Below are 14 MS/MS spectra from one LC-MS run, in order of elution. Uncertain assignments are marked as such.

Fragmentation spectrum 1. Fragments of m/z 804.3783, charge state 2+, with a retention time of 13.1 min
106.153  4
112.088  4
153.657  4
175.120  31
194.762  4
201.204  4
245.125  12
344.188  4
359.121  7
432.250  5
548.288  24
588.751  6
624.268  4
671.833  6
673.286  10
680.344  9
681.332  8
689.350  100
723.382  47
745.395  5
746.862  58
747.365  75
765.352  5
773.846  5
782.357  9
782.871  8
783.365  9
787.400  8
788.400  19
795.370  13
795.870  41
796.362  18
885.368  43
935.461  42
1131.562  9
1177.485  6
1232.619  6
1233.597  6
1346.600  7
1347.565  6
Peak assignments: {"175.120": "y(1) +R", "723.382": "y(6)", "935.461": "y(8) +PD", "689.350": "y(12)²⁺", "746.862": "y(13)²⁺ +D", "359.121": "b(3) +DDQ", "673.286": "b(6) +TGR", "885.368": "b(8) +PD", "588.751": "b(10)²⁺ +YQ", "624.268": "b(11)²⁺ +A", "1346.600": "b(12) +V", "245.125": "y(2)-NH3", "1131.562": "y(10)-NH3", "680.344": "y(12)-H2O²⁺", "795.370": "p-H2O²⁺", "795.870": "p-NH3²⁺", "112.088": "imm(R-NH3)", "747.365": "y(13)²⁺ M+1"}
Likeliest peptide: DDQTGRPDYQAVSR
Certainty: near certain
Molecular formula: C65H102N22O26 | Calculated monoisotopic mass: 1606.7336 Da | Share of listed intensity explained: 75% | Bond coverage: 9 of 13 | Source protein: 1-acyl-sn-glycerol-3-phosphate acyltransferase (SAMN02745219_02020, A0A1M6HHK8) | Neutral mass: 1606.742 Da

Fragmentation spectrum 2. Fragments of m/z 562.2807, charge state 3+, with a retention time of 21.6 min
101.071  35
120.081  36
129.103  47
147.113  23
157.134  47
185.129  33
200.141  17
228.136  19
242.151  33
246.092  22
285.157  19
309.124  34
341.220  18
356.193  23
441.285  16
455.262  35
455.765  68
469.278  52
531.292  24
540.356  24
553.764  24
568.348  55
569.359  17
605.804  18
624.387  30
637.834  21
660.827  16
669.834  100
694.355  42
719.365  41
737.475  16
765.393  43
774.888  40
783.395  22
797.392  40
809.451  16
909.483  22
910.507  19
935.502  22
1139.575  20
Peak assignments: {"147.113": "y(1) +K", "624.387": "y(5)", "737.475": "y(6) +I", "469.278": "y(8)²⁺ +EA", "185.129": "b(2) +IA", "242.151": "b(3) +G", "129.103": "y(1)-H2O", "157.134": "a(2)", "101.071": "imm(Q)"}
Likeliest peptide: IAGDEM(ox)DEAIIQHVK
Certainty: very likely
Molecular formula: C71H117N19O26S | Calculated monoisotopic mass: 1683.8138 Da | Share of listed intensity explained: 25% | Bond coverage: 6 of 14 | Neutral mass: 1683.820 Da

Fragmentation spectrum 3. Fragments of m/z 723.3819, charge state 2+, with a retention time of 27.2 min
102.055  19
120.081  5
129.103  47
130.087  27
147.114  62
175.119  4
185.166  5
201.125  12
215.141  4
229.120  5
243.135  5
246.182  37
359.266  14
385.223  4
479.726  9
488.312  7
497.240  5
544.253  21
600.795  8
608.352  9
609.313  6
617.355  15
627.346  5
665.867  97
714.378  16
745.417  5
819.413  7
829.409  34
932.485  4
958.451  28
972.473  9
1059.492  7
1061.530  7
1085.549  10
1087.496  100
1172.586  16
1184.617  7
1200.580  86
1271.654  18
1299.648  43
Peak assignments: {"147.114": "y(1) +K", "246.182": "y(2) +V", "359.266": "y(3) +L", "488.312": "y(4) +E", "617.355": "y(5) +E", "819.413": "y(7) +SD", "932.485": "y(8) +L", "1061.530": "y(9) +E", "665.867": "y(11)²⁺ +LR", "229.120": "b(2) +DL", "385.223": "b(3) +R", "627.346": "b(5) +EL", "714.378": "b(6) +S", "829.409": "b(7) +D", "958.451": "b(8) +E", "479.726": "b(8)²⁺", "1087.496": "b(9) +E", "544.253": "b(9)²⁺", "1200.580": "b(10) +L", "600.795": "b(10)²⁺", "1299.648": "b(11) +V", "129.103": "y(1)-H2O", "130.087": "y(1)-NH3", "497.240": "b(4)-NH3", "201.125": "a(2)", "1172.586": "a(10)", "1271.654": "a(11)", "215.141": "int(EL-CO)", "243.135": "int(EL)", "102.055": "imm(E)"}
Likeliest peptide: DLRELSDEELVK
Certainty: near certain
Molecular formula: C61H104N16O24 | Calculated monoisotopic mass: 1444.7409 Da | Share of listed intensity explained: 92% | Bond coverage: 11 of 11 | Source protein: Large ribosomal subunit protein uL29 (rpmC, A0A1M6G8I7) | Neutral mass: 1444.749 Da

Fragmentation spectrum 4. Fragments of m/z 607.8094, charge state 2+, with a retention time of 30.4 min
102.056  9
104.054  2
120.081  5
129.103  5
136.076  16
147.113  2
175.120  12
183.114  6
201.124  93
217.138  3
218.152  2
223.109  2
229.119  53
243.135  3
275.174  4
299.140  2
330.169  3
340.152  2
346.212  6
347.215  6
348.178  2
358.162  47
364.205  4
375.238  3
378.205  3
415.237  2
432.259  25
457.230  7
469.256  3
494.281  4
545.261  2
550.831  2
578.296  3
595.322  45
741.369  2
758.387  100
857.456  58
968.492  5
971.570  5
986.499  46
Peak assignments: {"175.120": "y(1) +R", "375.238": "y(3) +SI", "432.259": "y(4) +G", "595.322": "y(5) +Y", "758.387": "y(6) +Y", "857.456": "y(7) +V", "986.499": "y(8) +E", "229.119": "b(2) +DL", "358.162": "b(3) +E", "457.230": "b(4) +V", "578.296": "y(5)-NH3", "968.492": "y(8)-H2O", "340.152": "b(3)-H2O", "201.124": "a(2)", "330.169": "a(3)", "243.135": "int(LE)", "102.056": "imm(E)", "136.076": "imm(Y)"}
Likeliest peptide: DLEVYYGSIR
Certainty: near certain
Molecular formula: C55H83N13O18 | Calculated monoisotopic mass: 1213.5979 Da | Share of listed intensity explained: 87% | Bond coverage: 7 of 9 | Source protein: Amino acid/amide ABC transporter ATP-binding protein 2, HAAT family (SAMN02745219_00933, A0A1M6DIN8) | Neutral mass: 1213.604 Da

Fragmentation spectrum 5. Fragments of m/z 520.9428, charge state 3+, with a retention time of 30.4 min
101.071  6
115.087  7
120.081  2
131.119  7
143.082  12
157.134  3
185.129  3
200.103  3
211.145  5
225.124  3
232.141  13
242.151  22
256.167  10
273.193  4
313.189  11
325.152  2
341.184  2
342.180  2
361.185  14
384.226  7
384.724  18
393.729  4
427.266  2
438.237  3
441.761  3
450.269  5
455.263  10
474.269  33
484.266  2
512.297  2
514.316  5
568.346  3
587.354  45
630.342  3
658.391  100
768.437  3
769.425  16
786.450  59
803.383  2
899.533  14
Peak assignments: none
Likeliest peptide: unassigned
Neutral mass: 1559.807 Da
Part of the spectrum fits: AALQAILEGR, 2+, precursor 521.31. Ions: b(2) 143.082, y(2) 232.141, b(3) 256.167, y(3) 361.185, b(4) 384.226, b(5) 455.263, y(4) 474.269, b(6) 568.346, y(5) 587.354, y(6) 658.391, y(7) 786.450, y(8) 899.533

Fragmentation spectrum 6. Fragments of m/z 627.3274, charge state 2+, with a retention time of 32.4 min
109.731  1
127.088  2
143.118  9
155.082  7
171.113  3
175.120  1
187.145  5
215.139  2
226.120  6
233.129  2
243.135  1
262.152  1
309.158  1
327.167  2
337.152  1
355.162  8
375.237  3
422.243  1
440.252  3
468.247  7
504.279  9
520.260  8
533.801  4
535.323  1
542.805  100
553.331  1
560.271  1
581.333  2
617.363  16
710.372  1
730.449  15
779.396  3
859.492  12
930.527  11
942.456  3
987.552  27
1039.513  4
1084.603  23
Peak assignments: {"422.243": "y(4)", "535.323": "y(5) +L", "779.396": "y(7) +ED", "942.456": "y(8) +Y", "1039.513": "y(9) +P", "520.260": "y(9)²⁺", "215.139": "b(2) +TL", "187.145": "a(2)"}
Likeliest peptide: TLPYEDLGFAK
Certainty: very likely
Molecular formula: C59H88N12O18 | Calculated monoisotopic mass: 1252.6340 Da | Share of listed intensity explained: 9% | Bond coverage: 5 of 10 | Source protein: PurE domain-containing protein (SAMN02745219_01154, A0A1M6E987) | Neutral mass: 1252.640 Da

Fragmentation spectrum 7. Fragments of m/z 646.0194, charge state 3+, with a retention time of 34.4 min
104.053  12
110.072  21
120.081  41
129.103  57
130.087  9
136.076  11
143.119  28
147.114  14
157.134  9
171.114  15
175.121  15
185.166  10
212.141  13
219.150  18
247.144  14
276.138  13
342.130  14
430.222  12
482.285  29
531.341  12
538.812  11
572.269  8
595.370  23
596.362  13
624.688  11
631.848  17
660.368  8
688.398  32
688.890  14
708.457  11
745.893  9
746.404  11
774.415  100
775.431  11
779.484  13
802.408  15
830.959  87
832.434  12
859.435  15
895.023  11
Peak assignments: {"175.121": "y(1) +R", "531.341": "y(4) +RLS", "538.812": "y(9)²⁺", "631.848": "y(11)²⁺ +GE", "688.398": "y(12)²⁺ +L", "745.893": "y(13)²⁺ +D", "774.415": "y(14)²⁺ +G", "830.959": "y(15)²⁺ +L", "276.138": "b(2) +M(ox)K", "212.141": "b(2)-CH4SO", "624.688": "p-CH4SO³⁺", "143.119": "int(LG-CO)", "171.114": "int(LG)", "104.053": "imm(M)", "120.081": "imm(F)"}
Likeliest peptide: M(ox)KLGDLGEFGIIDRLSR
Certainty: near certain
Molecular formula: C84H142N24O26S | Calculated monoisotopic mass: 1935.0248 Da | Share of listed intensity explained: 52% | Bond coverage: 8 of 16 | Source protein: Thiamine-monophosphate kinase (thiL, A0A1M6JM03) | Neutral mass: 1935.036 Da

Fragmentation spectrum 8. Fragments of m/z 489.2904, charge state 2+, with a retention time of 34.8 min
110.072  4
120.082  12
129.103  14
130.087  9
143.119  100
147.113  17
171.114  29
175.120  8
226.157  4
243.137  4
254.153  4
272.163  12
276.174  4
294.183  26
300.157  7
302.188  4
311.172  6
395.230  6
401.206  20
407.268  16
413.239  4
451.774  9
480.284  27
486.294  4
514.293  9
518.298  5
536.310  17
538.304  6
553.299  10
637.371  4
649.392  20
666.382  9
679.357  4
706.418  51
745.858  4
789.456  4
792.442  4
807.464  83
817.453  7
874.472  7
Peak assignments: {"147.113": "y(1) +K", "294.183": "y(2) +F", "407.268": "y(3) +I", "536.310": "y(4) +E", "649.392": "y(5) +L", "706.418": "y(6) +G", "807.464": "y(7) +T", "171.114": "b(2) +GL", "272.163": "b(3) +T", "129.103": "y(1)-H2O", "130.087": "y(1)-NH3", "276.174": "y(2)-H2O", "518.298": "y(4)-H2O", "789.456": "y(7)-H2O", "395.230": "y(7)-H2O²⁺", "451.774": "y(8)-H2O²⁺", "254.153": "b(3)-H2O", "311.172": "b(4)-H2O", "553.299": "b(6)-H2O", "666.382": "b(7)-H2O", "143.119": "a(2)", "480.284": "p-H2O²⁺", "243.137": "int(LE)", "300.157": "int(GLE)", "401.206": "int(TGLE)", "413.239": "int(GLEI)", "120.082": "imm(F)"}
Likeliest peptide: GLTGLEIFK
Certainty: near certain
Molecular formula: C46H76N10O13 | Calculated monoisotopic mass: 976.5593 Da | Share of listed intensity explained: 88% | Bond coverage: 7 of 8 | Neutral mass: 976.566 Da

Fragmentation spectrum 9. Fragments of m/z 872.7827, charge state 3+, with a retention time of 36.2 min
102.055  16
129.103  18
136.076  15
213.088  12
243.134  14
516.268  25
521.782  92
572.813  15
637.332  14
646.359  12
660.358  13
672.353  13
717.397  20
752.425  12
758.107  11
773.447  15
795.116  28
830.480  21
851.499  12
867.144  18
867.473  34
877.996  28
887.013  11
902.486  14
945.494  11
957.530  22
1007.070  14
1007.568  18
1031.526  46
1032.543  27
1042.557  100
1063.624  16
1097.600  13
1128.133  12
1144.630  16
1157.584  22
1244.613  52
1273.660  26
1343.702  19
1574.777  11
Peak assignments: {"646.359": "y(5)", "717.397": "y(6) +A", "830.480": "y(7) +L", "945.494": "y(8) +D", "1042.557": "y(9) +P", "521.782": "y(9)²⁺", "1157.584": "y(10) +D", "1244.613": "y(11) +S", "1343.702": "y(12) +V", "672.353": "y(12)²⁺", "660.358": "b(6)", "773.447": "b(7) +L", "902.486": "b(8) +E", "1031.526": "b(9) +E", "516.268": "b(9)²⁺", "1144.630": "b(10) +L", "572.813": "b(10)²⁺", "1273.660": "b(11) +E", "637.332": "b(11)²⁺", "1574.777": "b(14) +VSD", "129.103": "y(1)-H2O", "213.088": "int(DP)", "243.134": "int(LE)", "102.055": "imm(E)"}
Likeliest peptide: STEKTILEELEVSDPDLADEVRK
Certainty: near certain
Molecular formula: C111H186N28O44 | Calculated monoisotopic mass: 2615.3178 Da | Share of listed intensity explained: 68% | Bond coverage: 13 of 22 | Source protein: Flagellar motor switch protein FliG (fliG, A0A6N7INC1) | Neutral mass: 2615.326 Da

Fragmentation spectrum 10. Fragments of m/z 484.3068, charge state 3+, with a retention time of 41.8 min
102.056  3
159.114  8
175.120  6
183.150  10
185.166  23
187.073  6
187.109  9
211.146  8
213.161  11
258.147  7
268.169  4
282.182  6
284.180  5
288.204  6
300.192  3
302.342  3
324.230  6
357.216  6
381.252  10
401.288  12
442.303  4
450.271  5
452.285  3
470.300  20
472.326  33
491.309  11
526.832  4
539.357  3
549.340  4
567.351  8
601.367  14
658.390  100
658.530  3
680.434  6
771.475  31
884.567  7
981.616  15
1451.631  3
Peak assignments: {"175.120": "y(1) +R", "288.204": "y(2) +I", "401.288": "y(3) +I", "472.326": "y(4) +A", "601.367": "y(5) +E", "658.390": "y(6) +G", "771.475": "y(7) +L", "884.567": "y(8) +L", "981.616": "y(9) +P", "491.309": "y(9)²⁺", "526.832": "y(10)²⁺ +A", "213.161": "b(2) +VL", "300.192": "b(3) +S", "470.300": "b(5) +VA", "567.351": "b(6) +P", "680.434": "b(7) +L", "282.182": "b(3)-H2O", "381.252": "b(4)-H2O", "452.285": "b(5)-H2O", "549.340": "b(6)-H2O", "185.166": "a(2)", "442.303": "a(5)", "539.357": "a(6)", "159.114": "int(SV-CO)", "183.150": "int(PL-CO)", "187.073": "int(GE)", "187.109": "int(SV)", "211.146": "int(PL)", "258.147": "int(SVA)", "324.230": "int(PLL)", "102.056": "imm(E)"}
Likeliest peptide: VLSVAPLLGEAIIR
Certainty: near certain
Molecular formula: C67H119N17O18 | Calculated monoisotopic mass: 1449.8919 Da | Share of listed intensity explained: 93% | Bond coverage: 12 of 13 | Source protein: Ribose-phosphate pyrophosphokinase (prs, A0A6N7IUM0) | Neutral mass: 1449.899 Da

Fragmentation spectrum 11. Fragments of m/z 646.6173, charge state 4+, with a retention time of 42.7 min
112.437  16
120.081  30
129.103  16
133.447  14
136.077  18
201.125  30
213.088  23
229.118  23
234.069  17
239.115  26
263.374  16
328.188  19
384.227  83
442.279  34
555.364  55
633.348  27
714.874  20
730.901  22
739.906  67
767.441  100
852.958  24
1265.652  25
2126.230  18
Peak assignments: {"442.279": "y(4)", "555.364": "y(5) +L", "767.441": "y(7) +PD", "384.227": "y(7)²⁺", "239.115": "b(2) +TH", "739.906": "b(13)²⁺", "730.901": "b(13)-H2O²⁺", "201.125": "int(DL-CO)", "213.088": "int(DP)", "229.118": "int(DL)", "136.077": "imm(Y)"}
Likeliest peptide: THTLITLYHLVADPAGLPDLPAVR
Certainty: toss-up
Neutral mass: 2582.440 Da

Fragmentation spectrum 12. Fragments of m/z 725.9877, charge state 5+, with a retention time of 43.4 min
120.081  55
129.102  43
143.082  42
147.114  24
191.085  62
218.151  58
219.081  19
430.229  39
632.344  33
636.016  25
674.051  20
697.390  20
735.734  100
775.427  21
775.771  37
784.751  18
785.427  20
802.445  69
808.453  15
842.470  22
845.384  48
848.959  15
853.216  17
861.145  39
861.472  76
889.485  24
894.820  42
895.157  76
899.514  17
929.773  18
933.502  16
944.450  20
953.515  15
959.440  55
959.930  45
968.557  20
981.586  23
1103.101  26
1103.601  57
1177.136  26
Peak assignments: {"147.114": "y(1) +K", "218.151": "y(2) +A", "430.229": "y(4) +PD", "899.514": "y(8)", "981.586": "y(17)²⁺", "808.453": "y(21)³⁺", "861.145": "y(23)³⁺ +GT", "894.820": "y(24)³⁺ +T", "219.081": "b(2) +SM", "845.384": "b(8)", "944.450": "b(9) +V", "129.102": "y(1)-H2O", "191.085": "a(2)", "861.472": "y(23)³⁺ M+1", "895.157": "y(24)³⁺ M+1"}
Likeliest peptide: SMEKPGTNVTGTTDMNPIKEQLQLLKELVPDAK
Certainty: very likely
Molecular formula: C156H265N41O53S2 | Calculated monoisotopic mass: 3624.8743 Da | Share of listed intensity explained: 42% | Bond coverage: 10 of 32 | Source protein: Putative ABC transport system substrate-binding protein (SAMN02745219_02680, A0A1M6JRJ3) | Neutral mass: 3624.902 Da

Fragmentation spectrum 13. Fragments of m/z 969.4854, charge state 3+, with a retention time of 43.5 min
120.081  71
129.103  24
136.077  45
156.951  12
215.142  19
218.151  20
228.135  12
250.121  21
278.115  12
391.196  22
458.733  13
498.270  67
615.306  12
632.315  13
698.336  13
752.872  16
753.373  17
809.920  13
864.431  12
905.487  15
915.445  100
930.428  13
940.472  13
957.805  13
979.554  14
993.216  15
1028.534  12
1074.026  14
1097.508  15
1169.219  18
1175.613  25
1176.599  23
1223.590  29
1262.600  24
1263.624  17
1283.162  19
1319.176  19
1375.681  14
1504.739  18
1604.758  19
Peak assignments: {"915.445": "y(8)", "1028.534": "y(9) +L", "1175.613": "y(10) +F", "278.115": "b(2) +NY", "391.196": "b(3) +L", "1262.600": "b(10)", "1375.681": "b(11) +I", "1504.739": "b(12) +E", "752.872": "b(12)²⁺", "129.103": "y(1)-H2O", "250.121": "a(2)", "215.142": "int(IT)", "228.135": "int(VQ)", "120.081": "imm(F)", "136.077": "imm(Y)", "753.373": "b(12)²⁺ M+1"}
Likeliest peptide: NYLQEITRDEIEVQFLPAEEVNEK
Certainty: very likely
Molecular formula: C128H200N32O45 | Calculated monoisotopic mass: 2905.4345 Da | Share of listed intensity explained: 51% | Bond coverage: 8 of 23 | Source protein: Chromosomal replication initiator protein DnaA (dnaA, A0A1M6D235) | Neutral mass: 2905.434 Da

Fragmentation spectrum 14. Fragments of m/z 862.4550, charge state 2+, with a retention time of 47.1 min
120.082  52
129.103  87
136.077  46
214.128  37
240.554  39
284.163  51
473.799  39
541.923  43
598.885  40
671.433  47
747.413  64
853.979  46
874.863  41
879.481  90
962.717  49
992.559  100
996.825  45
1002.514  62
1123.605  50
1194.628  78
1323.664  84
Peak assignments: {"879.481": "y(8)", "992.559": "y(9) +L", "1123.605": "y(10) +M", "1194.628": "y(11) +A", "1323.664": "y(12) +E", "284.163": "b(3)-H2O", "120.082": "imm(F)"}
Likeliest peptide: TSLVEAMLFNTGAITR
Certainty: very likely
Molecular formula: C75H126N20O24S | Calculated monoisotopic mass: 1722.8975 Da | Share of listed intensity explained: 42% | Bond coverage: 5 of 15 | Source protein: Elongation factor G (SAMN02745219_00901, A0A1M6DGA6) | Neutral mass: 1722.895 Da

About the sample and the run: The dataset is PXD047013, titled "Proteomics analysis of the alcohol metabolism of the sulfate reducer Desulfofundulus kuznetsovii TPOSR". Source species: Desulfofundulus sp. TPOSR. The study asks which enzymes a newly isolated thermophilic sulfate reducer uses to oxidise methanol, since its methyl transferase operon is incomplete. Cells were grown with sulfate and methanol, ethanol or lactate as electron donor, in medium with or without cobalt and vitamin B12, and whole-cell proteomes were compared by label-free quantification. The proteins were cleaved with trypsin. Instrument and fragmentation method: Orbitrap Exploris 480, HCD.